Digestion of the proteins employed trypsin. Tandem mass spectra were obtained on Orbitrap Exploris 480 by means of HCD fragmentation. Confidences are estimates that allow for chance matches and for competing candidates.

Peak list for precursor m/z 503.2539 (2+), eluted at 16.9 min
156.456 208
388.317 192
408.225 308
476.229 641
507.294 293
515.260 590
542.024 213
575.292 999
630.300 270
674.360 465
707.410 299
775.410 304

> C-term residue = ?
Residue: arginine (R).

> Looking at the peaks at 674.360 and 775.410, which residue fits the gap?
The gap comes to 101.050. The residue that fits is threonine (T), residue mass 101.048.

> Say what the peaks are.
y3 = 476.23, y4 = 575.29, y5 = 674.36, y6 = 775.41

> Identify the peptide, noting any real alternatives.
ETTVVWDR
Match probability: 99%

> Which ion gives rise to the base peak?
What appears at m/z 575.292 is y4, namely the last 4 residues (VWDR), charge 1+.

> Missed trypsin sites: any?
No.

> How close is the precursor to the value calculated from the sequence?
The computed m/z is 503.2536; the error is therefore +0.5 ppm.

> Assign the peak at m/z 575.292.
m/z 575.292: y4, the last 4 residues (VWDR), charge 1+.